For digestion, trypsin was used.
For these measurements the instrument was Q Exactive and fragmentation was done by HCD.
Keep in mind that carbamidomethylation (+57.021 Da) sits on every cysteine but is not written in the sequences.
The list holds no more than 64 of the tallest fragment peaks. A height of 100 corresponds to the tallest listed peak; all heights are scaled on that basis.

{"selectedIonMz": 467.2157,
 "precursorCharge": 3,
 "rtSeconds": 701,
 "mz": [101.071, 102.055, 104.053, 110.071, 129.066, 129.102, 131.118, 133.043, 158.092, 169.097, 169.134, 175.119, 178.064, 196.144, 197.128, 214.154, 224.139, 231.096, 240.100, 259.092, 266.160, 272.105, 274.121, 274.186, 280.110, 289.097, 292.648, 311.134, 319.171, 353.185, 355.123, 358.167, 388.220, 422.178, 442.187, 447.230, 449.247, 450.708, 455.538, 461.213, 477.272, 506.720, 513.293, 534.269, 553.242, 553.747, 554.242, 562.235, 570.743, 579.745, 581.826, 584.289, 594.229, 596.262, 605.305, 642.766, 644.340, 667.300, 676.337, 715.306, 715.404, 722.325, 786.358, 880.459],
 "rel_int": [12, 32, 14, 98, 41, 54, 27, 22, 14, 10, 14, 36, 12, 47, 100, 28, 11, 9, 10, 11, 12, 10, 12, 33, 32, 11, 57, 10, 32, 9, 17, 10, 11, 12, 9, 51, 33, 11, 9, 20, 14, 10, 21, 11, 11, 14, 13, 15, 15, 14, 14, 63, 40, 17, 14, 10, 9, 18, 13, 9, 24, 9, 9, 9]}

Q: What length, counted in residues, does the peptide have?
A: Residue count: 12.

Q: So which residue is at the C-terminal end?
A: Arginine, written R.

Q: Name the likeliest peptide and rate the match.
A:
1) QIEENAMHQGSR	0.99

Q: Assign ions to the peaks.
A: {"a(1)": 101.071, "E immonium": 102.055, "M immonium": 104.053, "H immonium": 110.071, "y(1)-NH3": 158.092, "y(1)": 175.119, "a(2)": 214.154, "b(2)-H2O": 224.139, "y(5)²⁺": 292.648, "y(3)": 319.171, "b(3)-H2O": 353.185, "y(6)²⁺": 358.167, "y(4)": 447.230, "y(8)²⁺": 450.708, "precursor-H2O³⁺": 461.213, "y(9)-NH3²⁺": 506.720, "y(10)-H2O²⁺": 570.743, "y(10)²⁺": 579.745, "y(5)": 584.289, "b(5)-H2O": 596.262, "b(6)-H2O": 667.300, "y(7)": 786.358}

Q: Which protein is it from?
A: Uncharacterized protein (LOC106570873, A0ABM3CXL7), residues 373 to 384.